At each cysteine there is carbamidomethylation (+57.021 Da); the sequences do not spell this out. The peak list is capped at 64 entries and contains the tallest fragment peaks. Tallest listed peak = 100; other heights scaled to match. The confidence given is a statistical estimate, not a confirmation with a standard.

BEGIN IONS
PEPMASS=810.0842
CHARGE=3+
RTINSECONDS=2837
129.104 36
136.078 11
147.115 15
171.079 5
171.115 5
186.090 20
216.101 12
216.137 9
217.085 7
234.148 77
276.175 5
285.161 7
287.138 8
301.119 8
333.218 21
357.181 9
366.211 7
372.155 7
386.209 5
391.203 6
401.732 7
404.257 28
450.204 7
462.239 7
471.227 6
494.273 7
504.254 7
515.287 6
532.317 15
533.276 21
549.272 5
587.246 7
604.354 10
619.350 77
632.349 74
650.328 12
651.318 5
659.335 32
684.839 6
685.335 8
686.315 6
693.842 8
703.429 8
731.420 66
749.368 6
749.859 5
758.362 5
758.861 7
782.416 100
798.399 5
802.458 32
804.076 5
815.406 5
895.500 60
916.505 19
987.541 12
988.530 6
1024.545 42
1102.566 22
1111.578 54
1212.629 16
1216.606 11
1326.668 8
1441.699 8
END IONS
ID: KFDAAVVANADNTSELYSQAVSK, probability 99%
Mods: none
Molecular formula: C105H166N28O38
Calculated mass: 2427.1918 Da
Precursor error: +16.0 ppm
Share of listed intensity explained: 93%
Bonds covered: 21 of 22
Protein match: Small ribosomal subunit protein bS20 (rpsT, A0A1D2LFN6)
Order taken from the database: K1-F2
Ions assigned:
129.104	y_1-H2O
136.078	imm Y
147.115	y_1
171.115	int. AV
186.090	int. AN
216.101	int. NT
216.137	y_2-H2O
217.085	int. SE
234.148	y_2
276.175	b_2
285.161	int. VAN
287.138	int. SQA
301.119	int. NAD
333.218	y_3
357.181	int. DAAV
366.211	b_7++
372.155	int. ANAD
386.209	int. SQAV
391.203	b_3
401.732	b_8++
404.257	y_4
450.204	int. YSQA
462.239	b_4
494.273	b_10++
515.287	y_5-NH3
532.317	y_5
533.276	b_5
604.354	a_6
619.350	y_6
632.349	b_6
650.328	b_13-H2O++
659.335	b_13++
693.842	b_14-H2O++
703.429	a_7
731.420	b_7
758.362	b_15-H2O++
758.861	b_15-NH3++
782.416	y_7
802.458	b_8
804.076	precursor-H2O+++
815.406	b_16-NH3++
895.500	y_8
916.505	b_9
987.541	b_10
1024.545	y_9
1102.566	b_11
1111.578	y_10
1212.629	y_11
1216.606	b_12
1326.668	y_12
1441.699	y_13

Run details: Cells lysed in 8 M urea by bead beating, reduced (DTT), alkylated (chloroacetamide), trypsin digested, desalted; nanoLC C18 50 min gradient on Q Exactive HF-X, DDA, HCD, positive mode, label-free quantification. Digested with trypsin. How were the spectra acquired? On Q Exactive HF-X, using HCD.